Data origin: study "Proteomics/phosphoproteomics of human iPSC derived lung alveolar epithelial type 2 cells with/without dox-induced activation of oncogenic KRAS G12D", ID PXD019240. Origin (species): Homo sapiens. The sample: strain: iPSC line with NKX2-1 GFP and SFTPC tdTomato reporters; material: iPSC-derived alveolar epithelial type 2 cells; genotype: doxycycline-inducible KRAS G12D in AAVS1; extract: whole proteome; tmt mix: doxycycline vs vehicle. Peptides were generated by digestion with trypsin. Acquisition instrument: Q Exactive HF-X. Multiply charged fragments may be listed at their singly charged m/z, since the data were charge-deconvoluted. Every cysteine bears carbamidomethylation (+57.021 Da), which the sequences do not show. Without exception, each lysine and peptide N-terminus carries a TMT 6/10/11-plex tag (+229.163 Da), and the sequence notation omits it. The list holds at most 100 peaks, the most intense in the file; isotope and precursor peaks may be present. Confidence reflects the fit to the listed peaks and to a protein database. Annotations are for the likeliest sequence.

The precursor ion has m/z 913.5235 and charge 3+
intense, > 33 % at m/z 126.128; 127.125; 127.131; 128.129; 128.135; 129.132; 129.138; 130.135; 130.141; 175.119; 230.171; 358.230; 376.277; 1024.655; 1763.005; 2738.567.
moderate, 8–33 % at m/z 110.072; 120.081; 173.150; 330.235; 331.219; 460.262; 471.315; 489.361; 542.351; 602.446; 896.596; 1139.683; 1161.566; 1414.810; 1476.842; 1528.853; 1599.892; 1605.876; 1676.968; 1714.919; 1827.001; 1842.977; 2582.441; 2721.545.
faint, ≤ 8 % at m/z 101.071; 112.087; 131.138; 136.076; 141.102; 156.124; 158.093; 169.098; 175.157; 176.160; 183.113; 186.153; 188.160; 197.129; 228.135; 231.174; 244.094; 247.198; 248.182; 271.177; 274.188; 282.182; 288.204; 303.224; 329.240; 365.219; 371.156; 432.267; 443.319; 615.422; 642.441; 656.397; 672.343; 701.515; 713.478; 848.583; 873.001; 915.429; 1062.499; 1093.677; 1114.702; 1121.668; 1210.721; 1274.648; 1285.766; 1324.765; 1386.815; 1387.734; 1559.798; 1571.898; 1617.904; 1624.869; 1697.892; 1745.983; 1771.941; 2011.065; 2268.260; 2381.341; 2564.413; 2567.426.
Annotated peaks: y1 +R at 175.119; y2 +I at 288.204; y5 +TLL at 615.422; y8 +PAI at 896.596; y10 +GA at 1024.655; y11 +N[+0.9840] at 1139.683; y12 +A at 1210.721; y13 +N at 1324.765; y16 +GNE at 1624.869; y20 at 2268.260; y21 +I at 2381.341; b1 +Q at 358.230; b2 +I at 471.315; b3 +A at 542.351; b4 +N at 656.397; b6 +TK at 1114.702; b8 +GN at 1285.766; b9 +E at 1414.810; b10 +N at 1528.853; b11 +A at 1599.892; b12 +N[+0.9840] at 1714.919; b13 +G at 1771.941; b14 +A at 1842.977; b16 +PA at 2011.065; y1-NH3 at 158.093; y2-NH3 at 271.177; y11-H2O at 1121.668; b12-NH3 at 1697.892; a1 at 330.235; a2 at 443.319; a9 at 1386.815; a11 at 1571.898; precursor at 2738.567; int(AN[+0.9840]G) at 244.094; int(PAI) at 282.182; immonium Q at 101.071; immonium R-NH3 at 112.087; intact tag at 230.171; tag reporter at 126.128; tag reporter at 127.125; tag reporter at 127.131; tag reporter at 128.129; tag reporter at 128.135; tag reporter at 129.132; tag reporter at 129.138; tag reporter at 130.135; tag reporter at 130.141; tag reporter at 131.138; intact tag+i at 231.174
Peptide matches:
* QIANTKGNENAN[+0.9840]GAPAITLLIR (prob. 0.99)
Modifications: deamidation on N12; Chemical formula: C113[13C]8H206N32[15N]2O37; Share of listed intensity explained: 71%; Bond coverage: 16 of 21; From protein: FACT complex subunit SPT16 (SUPT16H, Q9Y5B9); Position in protein: 87-108; Protein's organism: Homo sapiens; Neutral mass: 2737.549 Da; Order not shown by the fragments: T5-K6, G7-N8, P15-A16, T18-L20